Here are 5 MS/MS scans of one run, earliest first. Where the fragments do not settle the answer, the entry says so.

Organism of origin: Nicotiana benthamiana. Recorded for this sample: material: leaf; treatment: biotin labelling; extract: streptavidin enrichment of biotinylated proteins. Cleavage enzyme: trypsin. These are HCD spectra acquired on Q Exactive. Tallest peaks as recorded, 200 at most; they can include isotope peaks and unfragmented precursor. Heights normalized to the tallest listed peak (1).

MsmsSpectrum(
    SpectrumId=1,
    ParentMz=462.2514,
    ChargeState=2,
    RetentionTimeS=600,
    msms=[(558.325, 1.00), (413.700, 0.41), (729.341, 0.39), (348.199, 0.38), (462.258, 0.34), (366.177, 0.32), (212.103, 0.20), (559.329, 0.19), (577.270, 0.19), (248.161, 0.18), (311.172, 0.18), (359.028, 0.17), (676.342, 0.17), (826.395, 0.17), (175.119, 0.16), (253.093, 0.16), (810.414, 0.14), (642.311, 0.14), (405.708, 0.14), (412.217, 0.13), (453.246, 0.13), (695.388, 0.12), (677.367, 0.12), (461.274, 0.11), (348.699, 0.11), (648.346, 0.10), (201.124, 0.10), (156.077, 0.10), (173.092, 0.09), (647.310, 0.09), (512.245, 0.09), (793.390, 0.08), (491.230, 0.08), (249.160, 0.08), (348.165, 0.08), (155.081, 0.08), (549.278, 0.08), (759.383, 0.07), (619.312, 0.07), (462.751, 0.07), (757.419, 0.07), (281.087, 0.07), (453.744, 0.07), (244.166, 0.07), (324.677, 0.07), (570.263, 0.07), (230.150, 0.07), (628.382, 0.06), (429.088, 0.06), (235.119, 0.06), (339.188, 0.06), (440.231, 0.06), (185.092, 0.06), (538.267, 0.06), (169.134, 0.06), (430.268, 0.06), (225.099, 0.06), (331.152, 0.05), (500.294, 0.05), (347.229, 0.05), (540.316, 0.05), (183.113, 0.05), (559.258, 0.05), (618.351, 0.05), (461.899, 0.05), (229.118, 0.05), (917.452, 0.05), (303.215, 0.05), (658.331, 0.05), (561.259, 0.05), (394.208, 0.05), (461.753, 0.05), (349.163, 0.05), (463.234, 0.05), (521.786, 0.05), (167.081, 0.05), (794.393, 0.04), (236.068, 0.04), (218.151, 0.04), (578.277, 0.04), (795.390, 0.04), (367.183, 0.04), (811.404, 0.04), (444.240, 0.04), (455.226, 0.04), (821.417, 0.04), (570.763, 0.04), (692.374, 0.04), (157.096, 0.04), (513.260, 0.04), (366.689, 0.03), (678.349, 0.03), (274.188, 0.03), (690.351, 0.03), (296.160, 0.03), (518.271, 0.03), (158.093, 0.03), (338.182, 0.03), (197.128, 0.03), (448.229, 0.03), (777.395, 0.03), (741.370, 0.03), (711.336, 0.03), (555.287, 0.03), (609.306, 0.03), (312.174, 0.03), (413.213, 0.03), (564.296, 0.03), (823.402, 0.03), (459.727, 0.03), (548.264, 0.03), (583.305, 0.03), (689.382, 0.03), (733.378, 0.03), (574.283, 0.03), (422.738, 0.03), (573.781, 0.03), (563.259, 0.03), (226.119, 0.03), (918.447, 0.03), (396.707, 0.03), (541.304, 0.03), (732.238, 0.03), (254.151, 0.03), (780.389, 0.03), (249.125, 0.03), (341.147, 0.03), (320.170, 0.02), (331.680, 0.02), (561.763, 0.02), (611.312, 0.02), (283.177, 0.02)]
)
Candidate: LDHPNVTK
Chance of being right: 0.99
Elemental formula: C40H66N12O13
Precursor mass error: +1.1 ppm
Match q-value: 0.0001
Peak labels: 201.124: a2 | 212.103: internal PN | 225.099: internal DH-28 | 229.118: b2 | 230.150: y2-18 | 235.119: internal HP | 248.161: y2 | 253.093: internal DH | 311.172: internal PNV | 312.174: internal PNV isotope | 338.182: a3 | 339.188: y6-18^2 | 347.229: y3 | 348.165: b3-18 | 348.199: y6^2 | 348.699: y6^2 isotope | 349.163: internal HPN | 366.177: b3 | 367.183: b3 isotope | 396.707: y7-18^2 | 405.708: y7^2 | 412.217: internal PNVT | 444.240: y4-17 | 448.229: internal HPNV | 453.246: parent-18^2 | 453.744: parent-18^2 isotope | 540.316: y5-18 | 541.304: y5-17 | 549.278: a5 | 558.325: y5 | 559.258: b5-18 | 559.329: y5 isotope | 577.270: b5 | 578.277: b5 isotope | 648.346: a6 | 658.331: b6-18 | 676.342: b6 | 677.367: y6-18 | 678.349: y6-17 | 695.388: y6 | 759.383: b7-18 | 777.395: b7 | 793.390: y7-17 | 794.393: y7-17 isotope | 795.390: y7-17 2nd isotope | 810.414: y7

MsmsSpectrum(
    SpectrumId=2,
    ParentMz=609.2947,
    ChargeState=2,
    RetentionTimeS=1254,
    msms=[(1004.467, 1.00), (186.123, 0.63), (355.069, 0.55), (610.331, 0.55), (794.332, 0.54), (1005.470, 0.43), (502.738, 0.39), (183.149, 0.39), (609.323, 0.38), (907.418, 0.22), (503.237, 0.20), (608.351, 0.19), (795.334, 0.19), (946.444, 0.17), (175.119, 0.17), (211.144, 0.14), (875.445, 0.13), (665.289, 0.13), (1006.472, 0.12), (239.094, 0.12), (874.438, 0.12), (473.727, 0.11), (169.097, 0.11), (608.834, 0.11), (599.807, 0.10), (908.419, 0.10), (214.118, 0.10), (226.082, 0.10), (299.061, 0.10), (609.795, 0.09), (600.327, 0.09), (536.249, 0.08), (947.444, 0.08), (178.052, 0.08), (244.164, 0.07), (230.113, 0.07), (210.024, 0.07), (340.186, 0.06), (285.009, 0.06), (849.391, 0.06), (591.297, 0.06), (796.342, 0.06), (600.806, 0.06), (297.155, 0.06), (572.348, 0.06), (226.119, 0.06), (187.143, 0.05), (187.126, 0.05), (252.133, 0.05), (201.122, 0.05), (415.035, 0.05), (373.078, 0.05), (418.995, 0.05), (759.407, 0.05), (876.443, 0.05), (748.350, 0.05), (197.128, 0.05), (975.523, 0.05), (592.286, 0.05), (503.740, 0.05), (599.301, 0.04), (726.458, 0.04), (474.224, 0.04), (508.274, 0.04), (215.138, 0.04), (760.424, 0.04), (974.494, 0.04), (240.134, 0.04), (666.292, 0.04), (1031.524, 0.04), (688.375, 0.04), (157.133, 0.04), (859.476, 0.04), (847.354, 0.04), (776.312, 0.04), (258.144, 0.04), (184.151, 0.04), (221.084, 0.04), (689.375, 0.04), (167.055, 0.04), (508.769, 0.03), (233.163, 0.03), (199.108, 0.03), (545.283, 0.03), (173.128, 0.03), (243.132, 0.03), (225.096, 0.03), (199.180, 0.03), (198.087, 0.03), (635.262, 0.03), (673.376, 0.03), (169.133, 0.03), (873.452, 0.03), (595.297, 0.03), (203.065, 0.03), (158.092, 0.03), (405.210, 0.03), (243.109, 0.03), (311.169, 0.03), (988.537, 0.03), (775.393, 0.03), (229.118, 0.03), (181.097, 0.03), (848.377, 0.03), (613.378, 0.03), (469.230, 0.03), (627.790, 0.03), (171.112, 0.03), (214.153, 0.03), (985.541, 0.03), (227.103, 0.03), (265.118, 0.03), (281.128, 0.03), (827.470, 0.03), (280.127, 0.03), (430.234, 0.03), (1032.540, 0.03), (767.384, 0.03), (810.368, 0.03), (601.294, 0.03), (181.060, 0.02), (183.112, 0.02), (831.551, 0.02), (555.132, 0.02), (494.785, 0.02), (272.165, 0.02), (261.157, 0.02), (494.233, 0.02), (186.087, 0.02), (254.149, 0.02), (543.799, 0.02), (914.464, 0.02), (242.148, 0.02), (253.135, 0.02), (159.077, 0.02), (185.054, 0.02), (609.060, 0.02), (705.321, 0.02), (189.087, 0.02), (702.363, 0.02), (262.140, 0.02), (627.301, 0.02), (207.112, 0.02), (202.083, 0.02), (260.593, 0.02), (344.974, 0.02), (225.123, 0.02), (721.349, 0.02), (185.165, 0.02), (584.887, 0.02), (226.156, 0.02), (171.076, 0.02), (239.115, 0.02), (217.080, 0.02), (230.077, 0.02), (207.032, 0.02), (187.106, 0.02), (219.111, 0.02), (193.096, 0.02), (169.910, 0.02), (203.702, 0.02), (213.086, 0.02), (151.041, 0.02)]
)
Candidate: NVPIEEMTER
Chance of being right: 0.99
Elemental formula: C50H84N14O19S
Precursor mass error: -0.8 ppm
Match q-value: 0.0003
Peak labels: 158.092: y1-17 | 175.119: y1 | 186.123: a2 | 187.126: a2 isotope | 214.118: b2 | 311.169: b3 | 340.186: internal PIE | 405.210: y3 | 469.230: internal PIEE | 502.738: y8^2 | 503.237: y8^2 isotope | 503.740: y8^2 2nd isotope | 536.249: y4 | 665.289: y5 | 666.292: y5 isotope | 794.332: y6 | 795.334: y6 isotope | 796.342: y6 2nd isotope | 907.418: y7 | 908.419: y7 isotope | 1004.467: y8 | 1005.470: y8 isotope | 1006.472: y8 2nd isotope

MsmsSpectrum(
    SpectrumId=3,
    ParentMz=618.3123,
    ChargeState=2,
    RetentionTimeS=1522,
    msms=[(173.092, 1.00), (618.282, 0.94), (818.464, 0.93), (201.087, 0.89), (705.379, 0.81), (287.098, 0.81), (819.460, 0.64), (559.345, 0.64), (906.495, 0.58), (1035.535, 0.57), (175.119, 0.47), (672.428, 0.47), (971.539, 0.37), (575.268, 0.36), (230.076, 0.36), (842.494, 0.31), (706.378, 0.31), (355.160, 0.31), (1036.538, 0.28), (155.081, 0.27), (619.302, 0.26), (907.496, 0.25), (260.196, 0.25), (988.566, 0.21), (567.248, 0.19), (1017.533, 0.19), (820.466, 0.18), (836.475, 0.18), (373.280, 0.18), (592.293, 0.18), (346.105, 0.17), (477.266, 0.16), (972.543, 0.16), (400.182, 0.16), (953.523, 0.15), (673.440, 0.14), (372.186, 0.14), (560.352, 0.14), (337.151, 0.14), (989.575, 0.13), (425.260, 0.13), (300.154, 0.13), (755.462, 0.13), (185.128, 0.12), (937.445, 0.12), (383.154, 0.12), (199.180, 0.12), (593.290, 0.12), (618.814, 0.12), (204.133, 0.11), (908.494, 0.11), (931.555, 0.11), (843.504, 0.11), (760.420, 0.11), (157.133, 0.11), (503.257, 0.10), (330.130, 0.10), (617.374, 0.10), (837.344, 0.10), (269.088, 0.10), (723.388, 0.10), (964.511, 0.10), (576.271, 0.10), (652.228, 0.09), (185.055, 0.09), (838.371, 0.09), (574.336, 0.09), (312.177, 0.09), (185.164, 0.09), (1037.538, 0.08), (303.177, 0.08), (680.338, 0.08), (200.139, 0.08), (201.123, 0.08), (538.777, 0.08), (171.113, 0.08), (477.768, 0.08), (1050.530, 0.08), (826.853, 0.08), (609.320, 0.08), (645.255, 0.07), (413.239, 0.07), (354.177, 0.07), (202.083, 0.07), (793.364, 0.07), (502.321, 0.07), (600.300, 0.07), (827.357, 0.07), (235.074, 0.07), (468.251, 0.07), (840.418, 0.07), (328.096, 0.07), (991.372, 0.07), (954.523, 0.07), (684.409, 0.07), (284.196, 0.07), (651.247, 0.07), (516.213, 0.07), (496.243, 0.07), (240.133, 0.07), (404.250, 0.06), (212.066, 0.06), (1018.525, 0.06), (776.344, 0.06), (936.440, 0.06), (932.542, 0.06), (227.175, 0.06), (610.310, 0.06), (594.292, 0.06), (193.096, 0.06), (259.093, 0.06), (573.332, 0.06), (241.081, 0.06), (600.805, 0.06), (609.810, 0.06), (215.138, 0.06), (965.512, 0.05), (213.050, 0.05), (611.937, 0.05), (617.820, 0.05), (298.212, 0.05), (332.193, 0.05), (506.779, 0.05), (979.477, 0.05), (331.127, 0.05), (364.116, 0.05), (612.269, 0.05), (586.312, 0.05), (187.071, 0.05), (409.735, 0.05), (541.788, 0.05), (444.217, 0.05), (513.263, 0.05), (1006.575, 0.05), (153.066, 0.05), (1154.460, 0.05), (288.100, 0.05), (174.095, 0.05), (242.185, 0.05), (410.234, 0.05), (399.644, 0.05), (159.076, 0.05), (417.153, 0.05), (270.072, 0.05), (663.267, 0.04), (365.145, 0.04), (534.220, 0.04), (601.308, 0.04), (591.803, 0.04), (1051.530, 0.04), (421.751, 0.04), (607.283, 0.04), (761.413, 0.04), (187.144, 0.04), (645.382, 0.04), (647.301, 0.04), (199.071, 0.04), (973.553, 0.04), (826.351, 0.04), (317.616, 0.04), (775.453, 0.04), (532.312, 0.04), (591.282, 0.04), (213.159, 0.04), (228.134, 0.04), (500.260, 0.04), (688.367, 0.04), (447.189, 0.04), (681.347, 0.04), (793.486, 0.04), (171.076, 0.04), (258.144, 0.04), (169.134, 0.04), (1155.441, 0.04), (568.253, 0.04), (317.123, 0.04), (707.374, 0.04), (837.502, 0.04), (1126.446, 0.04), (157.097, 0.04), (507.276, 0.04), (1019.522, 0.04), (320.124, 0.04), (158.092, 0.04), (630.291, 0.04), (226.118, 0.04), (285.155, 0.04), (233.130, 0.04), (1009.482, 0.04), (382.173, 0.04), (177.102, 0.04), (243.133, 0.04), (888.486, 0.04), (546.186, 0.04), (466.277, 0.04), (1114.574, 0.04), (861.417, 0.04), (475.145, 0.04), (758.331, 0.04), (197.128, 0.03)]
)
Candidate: AEESM[+15.9949]LGEILK
Chance of being right: 0.99
Elemental formula: C52H90N12O20S
Precursor mass error: -1.2 ppm
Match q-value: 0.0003
Peak labels: 173.092: a2 | 174.095: a2 isotope | 201.087: b2 | 242.185: y2-18 | 260.196: y2 | 300.154: internal LGE | 330.130: b3 | 346.105: internal ESM[+15.9949]-18 | 364.116: internal ESM[+15.9949] | 373.280: y3 | 413.239: internal LGEI | 447.189: internal M[+15.9949]LGE | 502.321: y4 | 546.186: b5-18 | 559.345: y5 | 560.352: y5 isotope | 586.312: parent-64^2 | 672.428: y6 | 755.462: y7-64 | 842.494: y8-64 | 843.504: y8-64 isotope | 888.486: y8-18 | 906.495: y8 | 907.496: y8 isotope | 908.494: y8 2nd isotope | 971.539: y9-64 | 972.543: y9-64 isotope | 973.553: y9-64 2nd isotope | 1017.533: y9-18 | 1035.535: y9 | 1036.538: y9 isotope | 1037.538: y9 2nd isotope

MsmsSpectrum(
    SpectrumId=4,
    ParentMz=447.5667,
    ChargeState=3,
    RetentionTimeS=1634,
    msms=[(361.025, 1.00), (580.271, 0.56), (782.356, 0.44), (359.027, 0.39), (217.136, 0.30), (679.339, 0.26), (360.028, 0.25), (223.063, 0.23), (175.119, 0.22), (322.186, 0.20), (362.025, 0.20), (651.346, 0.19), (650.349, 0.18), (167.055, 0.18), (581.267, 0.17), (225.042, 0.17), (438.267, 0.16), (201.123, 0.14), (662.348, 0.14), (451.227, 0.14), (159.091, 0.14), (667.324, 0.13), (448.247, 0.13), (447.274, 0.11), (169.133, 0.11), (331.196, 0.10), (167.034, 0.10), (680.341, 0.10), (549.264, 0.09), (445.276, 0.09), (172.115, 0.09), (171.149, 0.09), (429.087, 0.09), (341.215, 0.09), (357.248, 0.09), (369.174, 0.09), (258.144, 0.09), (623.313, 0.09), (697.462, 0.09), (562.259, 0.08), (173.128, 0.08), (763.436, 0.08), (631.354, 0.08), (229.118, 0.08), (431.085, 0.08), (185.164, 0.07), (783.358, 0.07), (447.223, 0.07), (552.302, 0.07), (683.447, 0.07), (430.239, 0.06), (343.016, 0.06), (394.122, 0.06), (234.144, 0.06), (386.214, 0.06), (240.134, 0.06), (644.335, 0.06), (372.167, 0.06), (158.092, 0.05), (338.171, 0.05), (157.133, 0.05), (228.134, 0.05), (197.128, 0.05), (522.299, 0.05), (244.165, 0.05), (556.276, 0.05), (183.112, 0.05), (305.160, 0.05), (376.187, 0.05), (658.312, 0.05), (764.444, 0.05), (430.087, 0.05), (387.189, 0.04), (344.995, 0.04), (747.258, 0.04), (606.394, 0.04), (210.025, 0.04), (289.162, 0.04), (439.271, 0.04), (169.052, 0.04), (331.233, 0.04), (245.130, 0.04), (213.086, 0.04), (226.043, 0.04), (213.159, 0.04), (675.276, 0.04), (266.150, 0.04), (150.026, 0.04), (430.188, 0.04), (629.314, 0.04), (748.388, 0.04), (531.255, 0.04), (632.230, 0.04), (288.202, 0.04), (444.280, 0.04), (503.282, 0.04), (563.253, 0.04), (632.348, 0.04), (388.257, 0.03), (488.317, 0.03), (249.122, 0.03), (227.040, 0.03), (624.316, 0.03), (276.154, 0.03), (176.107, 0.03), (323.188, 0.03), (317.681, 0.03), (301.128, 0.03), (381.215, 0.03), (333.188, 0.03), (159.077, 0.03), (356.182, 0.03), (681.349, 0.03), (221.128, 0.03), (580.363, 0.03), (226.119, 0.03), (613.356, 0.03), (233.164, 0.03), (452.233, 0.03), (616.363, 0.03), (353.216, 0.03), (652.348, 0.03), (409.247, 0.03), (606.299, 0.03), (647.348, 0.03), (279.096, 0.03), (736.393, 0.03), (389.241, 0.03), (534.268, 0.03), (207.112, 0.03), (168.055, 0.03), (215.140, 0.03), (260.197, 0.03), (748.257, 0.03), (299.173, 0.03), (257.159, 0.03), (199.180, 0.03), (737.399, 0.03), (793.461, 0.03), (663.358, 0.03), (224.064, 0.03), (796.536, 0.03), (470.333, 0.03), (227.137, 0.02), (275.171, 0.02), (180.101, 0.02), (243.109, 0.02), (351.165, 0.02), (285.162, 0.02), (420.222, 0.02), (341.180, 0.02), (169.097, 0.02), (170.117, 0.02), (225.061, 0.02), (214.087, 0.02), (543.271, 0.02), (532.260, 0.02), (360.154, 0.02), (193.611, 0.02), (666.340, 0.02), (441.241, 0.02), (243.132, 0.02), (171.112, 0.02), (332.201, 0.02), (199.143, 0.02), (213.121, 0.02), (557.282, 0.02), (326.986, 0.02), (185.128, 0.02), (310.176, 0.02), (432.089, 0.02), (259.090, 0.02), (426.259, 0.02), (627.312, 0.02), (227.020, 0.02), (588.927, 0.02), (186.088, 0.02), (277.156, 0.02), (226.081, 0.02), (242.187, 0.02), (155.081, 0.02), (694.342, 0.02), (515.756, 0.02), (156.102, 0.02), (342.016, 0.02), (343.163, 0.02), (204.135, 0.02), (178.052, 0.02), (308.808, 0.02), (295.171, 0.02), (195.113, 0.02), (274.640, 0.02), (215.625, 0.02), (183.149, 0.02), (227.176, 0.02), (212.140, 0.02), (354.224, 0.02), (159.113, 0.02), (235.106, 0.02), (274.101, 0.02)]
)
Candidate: FKDASIVEEFR
Chance of being right: 0.99
Elemental formula: C61H93N15O19
Precursor mass error: +0.8 ppm
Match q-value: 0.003
Peak labels: 158.092: y1-17 | 175.119: y1 | 226.119: y3^2 | 274.101: internal DAS | 305.160: y2-17 | 322.186: y2 | 323.188: y2 isotope | 381.215: b7^2 | 387.189: internal DASI | 451.227: y3 | 452.233: y3 isotope | 531.255: b5-18 | 532.260: b5-18 isotope | 549.264: b5 | 562.259: y4-18 | 580.271: y4 | 644.335: b6-18 | 662.348: b6 | 679.339: y5 | 680.341: y5 isotope | 681.349: y5 2nd isotope

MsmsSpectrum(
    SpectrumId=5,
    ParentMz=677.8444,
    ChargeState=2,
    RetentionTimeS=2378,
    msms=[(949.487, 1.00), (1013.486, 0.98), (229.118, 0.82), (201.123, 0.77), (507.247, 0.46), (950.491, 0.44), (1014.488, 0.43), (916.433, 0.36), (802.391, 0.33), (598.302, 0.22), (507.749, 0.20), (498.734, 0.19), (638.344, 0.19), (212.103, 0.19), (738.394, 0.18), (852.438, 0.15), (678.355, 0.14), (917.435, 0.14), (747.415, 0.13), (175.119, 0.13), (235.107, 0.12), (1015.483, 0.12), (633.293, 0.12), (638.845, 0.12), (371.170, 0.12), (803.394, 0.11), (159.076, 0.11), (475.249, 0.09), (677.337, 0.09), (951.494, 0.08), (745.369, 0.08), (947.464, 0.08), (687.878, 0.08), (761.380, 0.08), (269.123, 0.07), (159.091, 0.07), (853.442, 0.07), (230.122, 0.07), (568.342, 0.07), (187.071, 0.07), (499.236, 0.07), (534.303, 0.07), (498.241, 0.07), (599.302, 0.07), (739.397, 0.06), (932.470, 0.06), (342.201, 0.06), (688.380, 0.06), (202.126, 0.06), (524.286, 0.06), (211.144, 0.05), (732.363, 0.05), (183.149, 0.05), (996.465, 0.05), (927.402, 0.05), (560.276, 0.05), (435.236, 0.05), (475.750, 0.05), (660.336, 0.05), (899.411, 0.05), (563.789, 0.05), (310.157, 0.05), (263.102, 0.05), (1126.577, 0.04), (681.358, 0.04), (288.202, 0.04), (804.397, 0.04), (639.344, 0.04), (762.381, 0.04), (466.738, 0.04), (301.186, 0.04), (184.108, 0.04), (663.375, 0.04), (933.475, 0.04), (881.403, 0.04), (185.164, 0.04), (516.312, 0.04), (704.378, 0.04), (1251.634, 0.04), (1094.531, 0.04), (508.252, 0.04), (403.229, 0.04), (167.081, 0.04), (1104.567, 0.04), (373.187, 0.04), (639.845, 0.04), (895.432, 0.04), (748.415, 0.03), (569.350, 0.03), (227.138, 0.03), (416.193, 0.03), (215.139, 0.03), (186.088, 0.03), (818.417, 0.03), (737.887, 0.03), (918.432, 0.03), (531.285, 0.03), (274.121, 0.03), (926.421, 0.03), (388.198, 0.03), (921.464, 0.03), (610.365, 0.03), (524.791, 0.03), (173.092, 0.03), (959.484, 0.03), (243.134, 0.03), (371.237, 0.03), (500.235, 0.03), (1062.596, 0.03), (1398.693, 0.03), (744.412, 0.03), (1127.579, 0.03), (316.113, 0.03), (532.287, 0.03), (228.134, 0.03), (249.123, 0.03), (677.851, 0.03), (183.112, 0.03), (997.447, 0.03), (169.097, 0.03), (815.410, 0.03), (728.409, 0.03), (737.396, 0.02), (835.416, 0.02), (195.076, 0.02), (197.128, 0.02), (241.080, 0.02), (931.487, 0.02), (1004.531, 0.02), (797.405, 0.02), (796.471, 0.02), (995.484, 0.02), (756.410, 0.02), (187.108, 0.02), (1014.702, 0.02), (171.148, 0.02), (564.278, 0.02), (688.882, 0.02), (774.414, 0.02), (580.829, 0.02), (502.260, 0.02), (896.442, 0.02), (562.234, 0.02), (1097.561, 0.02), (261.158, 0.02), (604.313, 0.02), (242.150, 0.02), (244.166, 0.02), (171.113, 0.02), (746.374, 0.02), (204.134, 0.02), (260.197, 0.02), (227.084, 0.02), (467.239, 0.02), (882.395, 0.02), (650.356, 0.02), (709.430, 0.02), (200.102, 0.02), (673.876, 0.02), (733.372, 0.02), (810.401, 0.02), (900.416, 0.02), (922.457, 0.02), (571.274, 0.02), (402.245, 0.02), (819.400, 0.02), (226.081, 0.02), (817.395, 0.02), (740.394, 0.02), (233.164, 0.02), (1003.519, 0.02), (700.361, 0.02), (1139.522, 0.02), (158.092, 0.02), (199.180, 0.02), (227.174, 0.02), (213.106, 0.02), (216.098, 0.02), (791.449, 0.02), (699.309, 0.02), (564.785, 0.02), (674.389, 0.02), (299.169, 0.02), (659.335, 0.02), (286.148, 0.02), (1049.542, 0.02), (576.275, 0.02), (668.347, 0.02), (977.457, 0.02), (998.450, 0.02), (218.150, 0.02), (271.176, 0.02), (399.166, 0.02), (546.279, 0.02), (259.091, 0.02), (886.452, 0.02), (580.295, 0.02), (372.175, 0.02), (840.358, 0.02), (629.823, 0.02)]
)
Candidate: DLIPNGFYM[+15.9949]LR
Chance of being right: 0.50
Other contenders: DLLPNGFYM[+15.9949]LR (prob. 0.50)
Leucine and isoleucine cannot be told apart here.
Peak labels, assuming the first: 158.092: y1-17 | 175.119: y1 | 183.149: internal IP-28 | 184.108: internal PN-28 | 199.180: internal LI-28 | 201.123: a2 | 202.126: a2 isotope | 211.144: internal IP | 212.103: internal PN | 213.106: internal PN isotope | 227.174: internal LI | 229.118: b2 | 230.122: b2 isotope | 269.123: internal PNG | 271.176: y2-17 | 288.202: y2 | 342.201: b3 | 371.237: y3-64 | 373.187: y5^2 | 416.193: internal PNGF | 435.236: y3 | 475.249: y8-64^2 | 475.750: y8-64^2 isotope | 498.734: y8-17^2 | 499.236: y8-17^2 isotope | 507.247: y8^2 | 507.749: y8^2 isotope | 508.252: y8^2 2nd isotope | 534.303: y4-64 | 563.789: y9^2 | 598.302: y4 | 599.302: y4 isotope | 738.394: y6-64 | 739.397: y6-64 isotope | 740.394: y6-64 2nd isotope | 745.369: y5 | 746.374: y5 isotope | 802.391: y6 | 803.394: y6 isotope | 804.397: y6 2nd isotope | 852.438: y7-64 | 853.442: y7-64 isotope | 899.411: y7-17 | 900.416: y7-17 isotope | 916.433: y7 | 917.435: y7 isotope | 918.432: y7 2nd isotope | 949.487: y8-64 | 950.491: y8-64 isotope | 951.494: y8-64 2nd isotope | 996.465: y8-17 | 1013.486: y8 | 1014.488: y8 isotope | 1015.483: y8 2nd isotope | 1126.577: y9 | 1127.579: y9 isotope